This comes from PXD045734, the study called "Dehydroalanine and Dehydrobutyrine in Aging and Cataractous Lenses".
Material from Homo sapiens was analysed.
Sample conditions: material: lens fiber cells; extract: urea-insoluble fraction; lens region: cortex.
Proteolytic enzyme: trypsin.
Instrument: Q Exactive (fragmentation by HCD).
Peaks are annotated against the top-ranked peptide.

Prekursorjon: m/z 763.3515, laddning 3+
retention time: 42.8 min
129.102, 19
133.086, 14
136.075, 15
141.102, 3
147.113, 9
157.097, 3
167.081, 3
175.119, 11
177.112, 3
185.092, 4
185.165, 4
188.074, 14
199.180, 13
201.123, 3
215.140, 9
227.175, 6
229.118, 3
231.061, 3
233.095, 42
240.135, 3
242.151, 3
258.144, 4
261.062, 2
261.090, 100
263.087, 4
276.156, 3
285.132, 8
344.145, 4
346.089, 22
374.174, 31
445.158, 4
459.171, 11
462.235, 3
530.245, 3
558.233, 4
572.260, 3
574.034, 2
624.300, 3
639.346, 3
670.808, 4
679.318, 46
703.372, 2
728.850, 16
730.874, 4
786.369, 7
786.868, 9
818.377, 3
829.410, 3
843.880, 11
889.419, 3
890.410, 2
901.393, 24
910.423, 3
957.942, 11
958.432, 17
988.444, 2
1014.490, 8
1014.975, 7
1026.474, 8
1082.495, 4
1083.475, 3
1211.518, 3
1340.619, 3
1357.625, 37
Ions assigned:
mz,ion
129.10,y1-H2O
136.08,immonium Y
147.11,y1
157.10,int. PS-CO
167.08,int. PS-H2O
185.09,int. PS
199.18,int. II-CO
201.12,int. ID-CO
227.18,int. II
229.12,int. ID
231.06,int. DD
233.10,a2
258.14,y2-H2O
261.09,b2
276.16,y2
285.13,int. FH
344.15,int. IDD
346.09,int. DDD
374.17,b3
445.16,int. DDDV
459.17,int. IDDD
624.30,y5
670.81,y11-NH3(2+)
679.32,y11(2+)
728.85,y12(2+)
786.37,y13(2+)
786.87,y13(2+) isotope
818.38,y6
843.88,y14(2+)
889.42,y7
901.39,y15(2+)
957.94,y16(2+)
1014.49,y17(2+)
1026.47,y8
1340.62,y11-NH3
1357.63,y11
Putative peptide: MEIIDDDVPSFHAH[Carbamidomethyl]GYQEK
Posterior probability: 0.75
Close rivals: other (0.25)
Neutral mass: 2287.033 Da